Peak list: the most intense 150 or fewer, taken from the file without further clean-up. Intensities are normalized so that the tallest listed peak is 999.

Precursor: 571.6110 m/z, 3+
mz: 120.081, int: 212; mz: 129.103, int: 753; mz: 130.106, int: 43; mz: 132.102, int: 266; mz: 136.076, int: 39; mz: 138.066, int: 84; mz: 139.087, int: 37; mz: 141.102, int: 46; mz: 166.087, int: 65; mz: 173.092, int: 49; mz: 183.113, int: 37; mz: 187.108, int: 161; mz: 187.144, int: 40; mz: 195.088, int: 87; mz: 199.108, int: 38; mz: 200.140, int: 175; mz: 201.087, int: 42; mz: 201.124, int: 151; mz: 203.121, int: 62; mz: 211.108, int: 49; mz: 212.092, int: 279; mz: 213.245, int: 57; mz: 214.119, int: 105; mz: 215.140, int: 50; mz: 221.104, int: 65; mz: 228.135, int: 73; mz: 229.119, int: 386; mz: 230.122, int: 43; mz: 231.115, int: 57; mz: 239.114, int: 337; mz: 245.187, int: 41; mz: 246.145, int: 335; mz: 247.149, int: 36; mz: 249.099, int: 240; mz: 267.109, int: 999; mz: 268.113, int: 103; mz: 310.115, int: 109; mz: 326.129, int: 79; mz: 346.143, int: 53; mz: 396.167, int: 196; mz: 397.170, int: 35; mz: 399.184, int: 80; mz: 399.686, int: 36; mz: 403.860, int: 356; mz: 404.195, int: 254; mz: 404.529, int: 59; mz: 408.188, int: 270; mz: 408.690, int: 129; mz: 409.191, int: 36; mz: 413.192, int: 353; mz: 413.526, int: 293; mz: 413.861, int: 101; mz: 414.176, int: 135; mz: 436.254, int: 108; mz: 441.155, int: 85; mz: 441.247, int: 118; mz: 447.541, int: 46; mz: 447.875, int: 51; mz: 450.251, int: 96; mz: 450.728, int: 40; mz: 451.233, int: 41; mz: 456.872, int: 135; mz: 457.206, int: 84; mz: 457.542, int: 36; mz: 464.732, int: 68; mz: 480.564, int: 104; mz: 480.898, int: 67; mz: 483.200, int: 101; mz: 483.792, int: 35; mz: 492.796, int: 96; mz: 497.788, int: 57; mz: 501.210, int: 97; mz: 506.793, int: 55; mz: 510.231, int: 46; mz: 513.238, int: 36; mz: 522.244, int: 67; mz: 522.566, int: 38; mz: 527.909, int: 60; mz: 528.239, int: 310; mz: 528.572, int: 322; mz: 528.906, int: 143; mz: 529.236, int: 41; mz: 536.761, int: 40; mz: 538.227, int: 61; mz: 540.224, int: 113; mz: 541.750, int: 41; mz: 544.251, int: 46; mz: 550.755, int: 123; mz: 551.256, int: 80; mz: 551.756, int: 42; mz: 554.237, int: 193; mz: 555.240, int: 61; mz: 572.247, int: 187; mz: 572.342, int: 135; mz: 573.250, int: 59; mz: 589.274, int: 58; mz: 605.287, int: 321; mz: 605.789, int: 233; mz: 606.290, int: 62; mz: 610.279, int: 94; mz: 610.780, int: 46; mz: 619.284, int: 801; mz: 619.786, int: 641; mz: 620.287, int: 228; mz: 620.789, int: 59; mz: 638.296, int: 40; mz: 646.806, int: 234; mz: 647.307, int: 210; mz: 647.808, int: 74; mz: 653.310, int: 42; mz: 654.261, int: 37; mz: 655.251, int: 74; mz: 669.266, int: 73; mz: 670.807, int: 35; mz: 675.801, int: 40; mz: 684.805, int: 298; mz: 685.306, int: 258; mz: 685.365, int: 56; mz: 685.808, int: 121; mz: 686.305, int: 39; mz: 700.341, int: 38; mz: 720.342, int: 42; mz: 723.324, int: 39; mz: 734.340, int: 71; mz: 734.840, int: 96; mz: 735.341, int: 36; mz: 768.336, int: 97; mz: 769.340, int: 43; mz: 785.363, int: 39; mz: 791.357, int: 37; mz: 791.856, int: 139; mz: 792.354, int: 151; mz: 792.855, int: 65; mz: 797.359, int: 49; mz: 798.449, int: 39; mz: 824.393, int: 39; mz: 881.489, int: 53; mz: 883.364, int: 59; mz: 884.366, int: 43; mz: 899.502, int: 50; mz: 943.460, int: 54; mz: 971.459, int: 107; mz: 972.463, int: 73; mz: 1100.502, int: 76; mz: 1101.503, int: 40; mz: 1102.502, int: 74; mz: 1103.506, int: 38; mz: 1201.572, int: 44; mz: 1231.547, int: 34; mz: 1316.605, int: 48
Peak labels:
- imm. F, 120.081
- y(1), 132.102
- int. GH, 195.088
- int. AK, 200.140
- int. MV-CO, 203.121
- int. VN, 214.119
- y(2)-H2O, 228.135
- y(2)-NH3, 229.119
- y(2)-NH3 iso1, 230.122
- int. MV, 231.115
- a(2), 239.114
- y(2), 246.145
- y(2) iso1, 247.149
- b(2)-H2O, 249.099
- b(2), 267.109
- b(2) iso1, 268.113
- int. DGH, 310.115
- int. GHM, 326.129
- b(3)-H2O, 396.167
- b(3)-H2O iso1, 397.170
- b(7)-H2O²⁺, 399.184
- b(7)-H2O²⁺ iso1, 399.686
- b(7)²⁺, 408.188
- b(7)²⁺ iso1, 408.690
- b(7)²⁺ iso2, 409.191
- b(3), 414.176
- int. DGHM, 441.155
- b(8)²⁺, 464.732
- b(4)-H2O, 483.200
- b(4), 501.210
- b(9)-H2O²⁺, 513.238
- b(9)²⁺, 522.244
- b(10)-H2O²⁺, 541.750
- b(10)²⁺, 550.755
- b(10)²⁺ iso1, 551.256
- b(10)²⁺ iso2, 551.756
- b(5)-H2O, 554.237
- b(5)-H2O iso1, 555.240
- b(11)-H2O²⁺, 610.279
- b(11)-H2O²⁺ iso1, 610.780
- b(11)²⁺, 619.284
- b(11)²⁺ iso1, 619.786
- b(11)²⁺ iso2, 620.287
- b(11)²⁺ iso3, 620.789
- y(6)-NH3, 653.310
- b(12)-H2O²⁺, 675.801
- b(12)²⁺, 684.805
- b(12)²⁺ iso1, 685.306
- b(12)²⁺ iso2, 685.808
- b(12)²⁺ iso3, 686.305
- b(6), 700.341
- b(13)²⁺, 734.340
- b(13)²⁺ iso1, 734.840
- b(13)²⁺ iso2, 735.341
- y(7)-NH3, 768.336
- y(7)-NH3 iso1, 769.340
- y(7), 785.363
- b(14)²⁺, 791.357
- b(7)-H2O, 797.359
- b(10), 1100.502
- b(10) iso1, 1101.503
Sequence: HEFSAKDIDGHMVNL - 99%
Mods: none
Theoretical neutral mass: 1711.7988 Da
Bond coverage: 12 of 14
Source protein: Phospholipid hydroperoxide glutathione peroxidase GPX4 (GPX4, P36969)
Organism: Homo sapiens
Precursor neutral mass: 1711.811 Da
Residues the ladder does not order: H1-E2, A5-K6

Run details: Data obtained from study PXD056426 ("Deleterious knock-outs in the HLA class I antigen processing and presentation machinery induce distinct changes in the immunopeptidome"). The biological material was derived from Homo sapiens. The spectra come from peptides that were not subjected to protease digestion. Run on Q Exactive HF, fragmented with HCD.